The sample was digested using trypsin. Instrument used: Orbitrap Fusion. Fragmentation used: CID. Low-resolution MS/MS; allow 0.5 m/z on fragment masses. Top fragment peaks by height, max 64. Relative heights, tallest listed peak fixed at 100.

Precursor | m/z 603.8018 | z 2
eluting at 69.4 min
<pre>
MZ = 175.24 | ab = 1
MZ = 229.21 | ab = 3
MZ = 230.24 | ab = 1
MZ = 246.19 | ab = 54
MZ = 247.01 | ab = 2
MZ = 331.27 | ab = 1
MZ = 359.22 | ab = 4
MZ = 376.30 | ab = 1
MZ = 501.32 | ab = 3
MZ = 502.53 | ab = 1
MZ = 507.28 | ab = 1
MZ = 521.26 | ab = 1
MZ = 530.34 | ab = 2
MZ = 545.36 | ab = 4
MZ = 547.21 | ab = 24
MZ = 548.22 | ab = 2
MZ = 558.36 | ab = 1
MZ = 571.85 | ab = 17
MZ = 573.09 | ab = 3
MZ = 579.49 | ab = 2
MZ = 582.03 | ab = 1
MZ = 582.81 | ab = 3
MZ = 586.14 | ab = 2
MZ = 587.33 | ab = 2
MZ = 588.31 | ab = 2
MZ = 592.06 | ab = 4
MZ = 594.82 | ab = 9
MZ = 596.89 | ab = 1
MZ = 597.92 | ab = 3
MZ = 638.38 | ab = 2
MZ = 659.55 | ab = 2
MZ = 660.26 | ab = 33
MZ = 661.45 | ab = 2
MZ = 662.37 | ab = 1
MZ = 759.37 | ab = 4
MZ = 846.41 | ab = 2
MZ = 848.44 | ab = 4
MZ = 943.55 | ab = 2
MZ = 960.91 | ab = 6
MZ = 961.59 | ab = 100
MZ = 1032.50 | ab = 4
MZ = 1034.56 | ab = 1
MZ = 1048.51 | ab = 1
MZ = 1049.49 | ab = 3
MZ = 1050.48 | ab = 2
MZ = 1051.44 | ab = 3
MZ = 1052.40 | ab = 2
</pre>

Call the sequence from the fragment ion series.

The precursor's neutral mass is 1205.589 Da, given m/z 603.8018 and charge 2+.

For the y series, read from the C-terminus and start from water plus a proton (19.018):
y2 246.19: +227.17 = a gap that fits A + R, or L/I + N, or Q + V (order open)
y ion 547.21: +301.02 = a gap that fits D + W (order open)
y ion 848.44: +301.23 = a gap that fits D + W (order open)
From the end of the y ladder to the whole peptide (MH+): 358.16 = E with the terminal +229.16

Series: b; read from: N-terminus; start: a proton (1.007):
b1 359.22: +358.21 = E with the terminal +229.16
b2 545.36: +186.14 = W
b3 660.26: +114.90 = D
b4 759.37: +99.11 = V
b5 846.41: +87.04 = S
b6 961.59: +115.18 = D
b7 1032.50: +70.91 = A
Taking water and the last b ion from MH+ leaves 156.09 = R

Record: peptide [+229.1629]-EWDVSDAR, matched; mass 1205.588 Da, calculated.

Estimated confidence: 0.99
Fragment assignments: [(961.59, "b6"), (246.19, "y2"), (660.26, "b3"), (547.21, "y5"), (594.82, "prec-H2O^2+"), (359.22, "b1"), (545.36, "b2"), (759.37, "b4"), (1032.50, "b7"), (848.44, "y7"), (229.21, "y2-NH3"), (846.41, "b5"), (661.45, "b3 isotope"), (943.55, "b6-H2O"), (548.22, "y5 isotope")]